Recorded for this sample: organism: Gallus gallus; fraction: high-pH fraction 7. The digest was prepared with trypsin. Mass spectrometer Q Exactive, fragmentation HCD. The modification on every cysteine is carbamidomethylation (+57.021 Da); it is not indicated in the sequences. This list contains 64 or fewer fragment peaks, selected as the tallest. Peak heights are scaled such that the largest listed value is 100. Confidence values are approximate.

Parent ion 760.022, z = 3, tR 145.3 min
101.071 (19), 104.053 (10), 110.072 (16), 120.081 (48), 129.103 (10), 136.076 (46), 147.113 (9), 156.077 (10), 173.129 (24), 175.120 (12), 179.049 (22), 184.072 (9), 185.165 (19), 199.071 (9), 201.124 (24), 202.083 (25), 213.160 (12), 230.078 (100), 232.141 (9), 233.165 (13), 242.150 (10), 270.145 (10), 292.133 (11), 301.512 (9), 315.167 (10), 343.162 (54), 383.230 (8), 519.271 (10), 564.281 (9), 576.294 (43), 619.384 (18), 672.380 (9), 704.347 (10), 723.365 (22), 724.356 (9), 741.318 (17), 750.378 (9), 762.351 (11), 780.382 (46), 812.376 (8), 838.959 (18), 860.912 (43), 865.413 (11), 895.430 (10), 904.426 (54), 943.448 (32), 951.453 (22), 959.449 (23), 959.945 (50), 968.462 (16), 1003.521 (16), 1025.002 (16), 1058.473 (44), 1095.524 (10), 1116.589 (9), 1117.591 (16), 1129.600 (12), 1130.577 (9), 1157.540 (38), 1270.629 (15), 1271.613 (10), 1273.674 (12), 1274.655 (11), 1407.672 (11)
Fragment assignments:
175.120	y1 +R
232.141	y2 +G
519.271	y5 +GVM
576.294	y6 +G
723.365	y7 +F
780.382	y8 +G
943.448	y9 +Y
1058.473	y10 +D
1157.540	y11 +V
1270.629	y12 +L
704.347	y13²⁺ +H
860.912	y16²⁺ +PTD
904.426	y17²⁺ +S
968.462	y18²⁺ +Q
1025.002	y19²⁺ +I
230.078	b2 +ND
343.162	b3 +I
895.430	y17-H2O²⁺
959.449	y18-H2O²⁺
959.945	y18-NH3²⁺
202.083	a2
315.167	a3
185.165	internal LV-CO
213.160	internal LV
242.150	internal IQ
564.281	internal PTDHL
101.071	Imm-Q
104.053	Imm-M
110.072	Imm-H
120.081	Imm-F
136.076	Imm-Y
Proposed peptide: NDIQSPTDHLVDYGFGGVMGR
Confidence in the match: 0.99
Other candidates: n/a
PTMs: none
Monoisotopic mass: 2277.0484 Da
Share of listed intensity explained: 68%
Cleavages seen: 15 of 20
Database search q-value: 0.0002
Precursor neutral mass: 2277.044 Da
Residues whose order the peaks leave open: N1-D2, P6-D8, G17-M19